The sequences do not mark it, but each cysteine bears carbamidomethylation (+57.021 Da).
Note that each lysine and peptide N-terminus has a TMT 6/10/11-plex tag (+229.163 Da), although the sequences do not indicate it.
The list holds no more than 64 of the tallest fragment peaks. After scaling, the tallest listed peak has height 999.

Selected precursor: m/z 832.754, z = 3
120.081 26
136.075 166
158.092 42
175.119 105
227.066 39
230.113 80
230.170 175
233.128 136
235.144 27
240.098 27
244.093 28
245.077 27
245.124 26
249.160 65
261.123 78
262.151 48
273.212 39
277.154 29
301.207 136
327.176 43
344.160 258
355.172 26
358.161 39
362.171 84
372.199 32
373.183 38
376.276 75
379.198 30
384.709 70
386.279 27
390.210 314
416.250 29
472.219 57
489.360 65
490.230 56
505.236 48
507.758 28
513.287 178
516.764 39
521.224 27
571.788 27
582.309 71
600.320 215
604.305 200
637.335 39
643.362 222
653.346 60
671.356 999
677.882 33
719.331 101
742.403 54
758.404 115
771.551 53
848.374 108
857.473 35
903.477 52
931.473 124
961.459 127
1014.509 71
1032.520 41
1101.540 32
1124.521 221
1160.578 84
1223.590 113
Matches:
#1 APDSAPYTQLVYLEDVDQSR (high, 99%)
Elemental formula: C107[13C]4H171N26[15N]O38; Calculated mass: 2495.2383 Da; Matched intensity: 84%; Measured neutral mass: 2495.240 Da; Order not fixed by the main ion series: P2-D3, P6-Y7
What each peak is: 175.119 y1, 262.151 y2, 390.210 y3, 505.236 y4, 604.305 y5, 719.331 y6, 848.374 y7, 961.459 y8, 1124.521 y9, 1223.590 y10, 301.207 b1, 513.287 b3, 600.320 b4, 671.356 b5, 931.473 b7, 1032.520 b8, 1160.578 b9, 158.092 y1-NH3, 245.124 y2-NH3, 372.199 y3-H2O, 373.183 y3-NH3, 582.309 b4-H2O, 653.346 b5-H2O, 1014.509 b8-H2O, 273.212 a1, 643.362 a5, 903.477 a7, 227.066 int ED-H2O, 230.113 int TQ, 233.128 int PY-CO, 244.093 int DQ, 245.077 int ED, 249.160 int YL-CO, 261.123 int PY, 277.154 int YL, 344.160 int PYT-H2O, 358.161 int LED, 362.171 int PYT, 490.230 int PYTQ, 521.224 int YLED, 136.075 imm Y, 230.170 tag ion

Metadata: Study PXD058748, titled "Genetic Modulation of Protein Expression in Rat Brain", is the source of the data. The sample comes from Rattus norvegicus. Sample conditions: material: whole brain. Protease: trypsin. The peptide ions were fragmented by HCD; the mass spectrometer was Orbitrap Fusion.